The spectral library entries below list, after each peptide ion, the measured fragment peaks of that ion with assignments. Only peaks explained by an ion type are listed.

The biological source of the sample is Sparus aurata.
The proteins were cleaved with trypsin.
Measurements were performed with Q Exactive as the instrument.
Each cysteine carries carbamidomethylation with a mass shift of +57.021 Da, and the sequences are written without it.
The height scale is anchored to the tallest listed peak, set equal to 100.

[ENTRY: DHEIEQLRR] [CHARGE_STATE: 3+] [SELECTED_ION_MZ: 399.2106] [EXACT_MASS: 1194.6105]
mz  Rel. Int. (%)  annotation
84.045  27  E-H2O immonium
86.097  89  L/I immonium
88.039  8  a1
101.071  7  Q immonium
102.055  21  E immonium
110.071  60  H immonium
112.087  15  R-NH3 immonium
175.118  43  y1
225.097  23  a2
235.081  16  b2-H2O
253.092  59  b2
286.683  16  y4 2+
314.192  7  y2-NH3
351.204  9  y5 2+
360.866  57  y8 3+
364.123  7  b3-H2O
382.134  13  b3
393.205  31  prec-H2O 3+
407.746  43  y6 2+
427.275  9  y3-NH3
463.262  23  y7-H2O 2+
472.267  100  y7 2+
555.332  7  y4-NH3
684.374  10  y5-NH3
END
Estimated probability: 99%